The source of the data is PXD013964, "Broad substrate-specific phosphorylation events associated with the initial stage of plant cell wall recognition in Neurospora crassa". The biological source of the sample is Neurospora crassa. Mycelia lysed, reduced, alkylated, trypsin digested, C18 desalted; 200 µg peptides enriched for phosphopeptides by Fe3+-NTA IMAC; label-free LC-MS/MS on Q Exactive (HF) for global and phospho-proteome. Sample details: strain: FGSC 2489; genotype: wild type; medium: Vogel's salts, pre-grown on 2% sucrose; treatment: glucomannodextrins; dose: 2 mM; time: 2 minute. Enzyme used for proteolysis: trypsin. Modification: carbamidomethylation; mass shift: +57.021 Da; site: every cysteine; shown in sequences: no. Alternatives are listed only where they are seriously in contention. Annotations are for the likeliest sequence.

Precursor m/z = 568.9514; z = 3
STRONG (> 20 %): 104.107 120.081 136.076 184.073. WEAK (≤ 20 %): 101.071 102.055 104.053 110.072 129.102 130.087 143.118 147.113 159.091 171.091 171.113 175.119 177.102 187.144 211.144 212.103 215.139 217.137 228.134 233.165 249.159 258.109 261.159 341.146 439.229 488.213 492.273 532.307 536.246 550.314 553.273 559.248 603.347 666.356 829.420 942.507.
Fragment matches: 175.119 y1, 439.229 y3, 553.273 y4, 666.356 y5, 829.420 y6, 942.507 y7, 536.246 y4-NH3, 177.102 a2, 341.146 internal-PNE, 488.213 internal-FPNE, 559.248 internal-PNEFA, 102.055 Imm-E, 120.081 Imm-F, 136.076 Imm-Y
Proposed sequence: GFPNEFAIYLNYTR (0.90)
Mods: none; Theoretical neutral mass: 1703.8308 Da; Cleavages seen: 6 of 13; Protein match: non-specific serine/threonine protein kinase (ck-1a, V5IQ40); Location: 246-259; Organism: Neurospora crassa